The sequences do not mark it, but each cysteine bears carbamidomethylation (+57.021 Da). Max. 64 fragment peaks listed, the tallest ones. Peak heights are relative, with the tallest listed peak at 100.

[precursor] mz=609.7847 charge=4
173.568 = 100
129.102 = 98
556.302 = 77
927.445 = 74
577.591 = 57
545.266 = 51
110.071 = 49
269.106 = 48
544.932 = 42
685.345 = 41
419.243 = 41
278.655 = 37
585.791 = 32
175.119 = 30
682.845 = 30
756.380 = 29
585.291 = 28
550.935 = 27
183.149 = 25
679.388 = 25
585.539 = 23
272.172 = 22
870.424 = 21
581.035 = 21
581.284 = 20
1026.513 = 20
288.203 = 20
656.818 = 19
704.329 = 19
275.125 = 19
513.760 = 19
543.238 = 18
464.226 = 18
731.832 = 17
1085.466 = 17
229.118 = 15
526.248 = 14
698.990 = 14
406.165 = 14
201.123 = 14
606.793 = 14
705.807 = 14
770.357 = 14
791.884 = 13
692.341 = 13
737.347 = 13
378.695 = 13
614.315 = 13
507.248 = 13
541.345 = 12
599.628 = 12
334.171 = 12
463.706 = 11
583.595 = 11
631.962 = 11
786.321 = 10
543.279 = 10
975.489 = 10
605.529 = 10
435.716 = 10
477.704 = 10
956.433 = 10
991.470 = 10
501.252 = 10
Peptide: KVEADCRAT(ph)LGEVGNAEHMLR - confident
Elemental formula: C96H163N32O36PS2; Matched intensity: 49%; Bond coverage: 11 of 20; Measured neutral mass: 2435.110 Da; Residues the ladder does not order: K1-D5, C6-L10, G11-E12
Fragment matches:
173.568 = 100 <unknown>
129.102 = 98 <unknown>
556.302 = 77 <y4>
927.445 = 74 <y8>
577.591 = 57 <unknown>
545.266 = 51 <unknown>
110.071 = 49 <immonium H>
269.106 = 48 <int(HM)>
544.932 = 42 <unknown>
685.345 = 41 <y5>
419.243 = 41 <y3>
278.655 = 37 <y4++>
585.791 = 32 <precursor-H3PO4++++ 13C2>
175.119 = 30 <y1>
682.845 = 30 <unknown>
756.380 = 29 <y6>
585.291 = 28 <precursor-H3PO4++++>
550.935 = 27 <unknown>
183.149 = 25 <unknown>
679.388 = 25 <unknown>
585.539 = 23 <precursor-H3PO4++++ 13C>
272.172 = 22 <unknown>
870.424 = 21 <y7>
581.035 = 21 <unknown>
581.284 = 20 <unknown>
1026.513 = 20 <y9>
288.203 = 20 <y2>
656.818 = 19 <b12-H3PO4++>
704.329 = 19 <unknown>
275.125 = 19 <unknown>
513.760 = 19 <y9++>
543.238 = 18 <unknown>
464.226 = 18 <y8++>
731.832 = 17 <unknown>
1085.466 = 17 <unknown>
229.118 = 15 <y5+++>
526.248 = 14 <b5-NH3>
698.990 = 14 <unknown>
406.165 = 14 <unknown>
201.123 = 14 <unknown>
606.793 = 14 <y11++>
705.807 = 14 <b12++>
770.357 = 14 <unknown>
791.884 = 13 <b15-H3PO4++>
692.341 = 13 <unknown>
737.347 = 13 <unknown>
378.695 = 13 <y6++>
614.315 = 13 <unknown>
507.248 = 13 <b9-H3PO4++>
541.345 = 12 <unknown>
599.628 = 12 <unknown>
334.171 = 12 <y5-H2O++>
463.706 = 11 <unknown>
583.595 = 11 <unknown>
631.962 = 11 <unknown>
786.321 = 10 <unknown>
543.279 = 10 <b5>
975.489 = 10 <unknown>
605.529 = 10 <precursor-NH3++++>
435.716 = 10 <y7++>
477.704 = 10 <unknown>
956.433 = 10 <unknown>
991.470 = 10 <y18-H3PO4++>
501.252 = 10 <unknown>

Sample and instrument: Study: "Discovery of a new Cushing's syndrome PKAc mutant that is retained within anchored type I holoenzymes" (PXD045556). Species listed for the study: Escherichia coli and Homo sapiens. The sample: material: purified recombinant PKA catalytic subunit; genotype: PKAc W196G; method: nano-LC C18, Orbitrap Fusion, HCD DDA.